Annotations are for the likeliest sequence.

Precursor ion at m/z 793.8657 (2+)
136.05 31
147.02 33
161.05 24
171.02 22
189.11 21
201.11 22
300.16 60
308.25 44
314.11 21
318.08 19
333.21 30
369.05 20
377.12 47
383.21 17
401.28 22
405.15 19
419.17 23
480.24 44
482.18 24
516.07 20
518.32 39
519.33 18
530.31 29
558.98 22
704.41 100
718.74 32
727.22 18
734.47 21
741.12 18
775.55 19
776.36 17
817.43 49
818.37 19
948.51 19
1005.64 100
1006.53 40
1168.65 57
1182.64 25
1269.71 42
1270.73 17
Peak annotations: Imm-Y 136.05 | y1 147.02 | a2 161.05 | b2-H2O 171.02 | b2 189.11 | b3-H2O 300.16 | b3 318.08 | b4-H2O 401.28 | b4 419.17 | y4 518.32 | y4 M+1 519.33 | y6 704.41 | y13-H2O^2+ 734.47 | y7 817.43 | y7 M+1 818.37 | y8 948.51 | y9 1005.64 | y9 M+1 1006.53 | y10 1168.65 | y11 1269.71 | y11 M+1 1270.73
Sequence: TSETYGMIGEEQ[+0.9840]LK [fairly confident]
Modified residues: deamidation on Q12; Elemental formula: C67H107N15O27S; Calculated monoisotopic mass: 1585.7182 Da; Precursor mass error: -0.8 ppm; Intensity explained: 61%; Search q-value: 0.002; Protein match: D-3-phosphoglycerate dehydrogenase (Ccel_1189, B8I0H1); Location: 206-219; Protein's organism: Ruminiclostridium cellulolyticum; Measured neutral mass: 1585.717 Da

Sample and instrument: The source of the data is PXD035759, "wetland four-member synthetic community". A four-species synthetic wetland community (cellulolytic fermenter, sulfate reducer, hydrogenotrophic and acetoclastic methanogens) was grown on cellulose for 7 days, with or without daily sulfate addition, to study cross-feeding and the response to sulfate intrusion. Experimental condition: organism: Ruminiclostridium cellulolyticum + Desulfovibrio vulgaris + Methanospirillum hungatei + Methanosaeta concilii; strain: H10 + Hildenborough + JF-1 + GP6; material: cells (quad-culture cell pellet); medium: modified VM medium with 10 g/L cellulose. Protein cleavage by trypsin. Fragmentation by HCD; spectra measured on LTQ Orbitrap Elite. The fragment scans are low resolution (about ±0.5 m/z).